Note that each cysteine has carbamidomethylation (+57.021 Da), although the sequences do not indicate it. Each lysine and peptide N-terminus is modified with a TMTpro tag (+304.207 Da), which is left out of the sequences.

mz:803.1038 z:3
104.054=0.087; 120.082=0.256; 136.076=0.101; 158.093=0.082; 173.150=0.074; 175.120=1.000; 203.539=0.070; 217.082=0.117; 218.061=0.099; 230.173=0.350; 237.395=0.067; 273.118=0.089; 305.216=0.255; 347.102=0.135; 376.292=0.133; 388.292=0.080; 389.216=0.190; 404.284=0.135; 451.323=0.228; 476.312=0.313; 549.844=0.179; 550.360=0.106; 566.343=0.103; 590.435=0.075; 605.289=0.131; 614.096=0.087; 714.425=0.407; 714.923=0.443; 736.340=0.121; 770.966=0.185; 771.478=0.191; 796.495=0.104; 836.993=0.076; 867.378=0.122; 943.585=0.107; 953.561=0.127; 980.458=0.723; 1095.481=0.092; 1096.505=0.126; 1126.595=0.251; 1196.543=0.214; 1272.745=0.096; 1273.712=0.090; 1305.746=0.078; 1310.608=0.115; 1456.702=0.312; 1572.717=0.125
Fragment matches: 104.054 is imm. M; 120.082 is imm. F; 158.093 is y1-NH3; 175.120 is y1; 217.082 is int TD; 273.118 is y2-NH3; 305.216 is intact tag; 376.292 is a1; 389.216 is y3; 404.284 is b1; 476.312 is b3++; 549.844 is b4++; 605.289 is y5; 714.425 is b7++; 714.923 is b7++ 13C; 736.340 is y6; 770.966 is b8++; 867.378 is y7; 980.458 is y8; 1095.481 is y9; 1196.543 is y10; 1456.702 is y12
Best hit: VKDFLTDLMMSEVDR
Probability correct: 0.99
Modified residues: only the fixed ones
Molecular formula: C93[13C]14H177N21[15N]4O32S2
Mass error: +4.6 ppm
Share of listed intensity explained: 65%
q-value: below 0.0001
Source protein: Disabled homolog 2-interacting protein (Dab2ip, Q3UHC7)
Species: Mus musculus
Neutral mass: 2406.290 Da
Order not fixed by the main ion series: K2-D3, S11-E12, V13-D14

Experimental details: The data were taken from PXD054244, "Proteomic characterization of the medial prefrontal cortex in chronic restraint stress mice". Organism(s): Mus musculus. Peptides were generated by digestion with trypsin. The mass spectrometer used for acquisition was Orbitrap Fusion Lumos.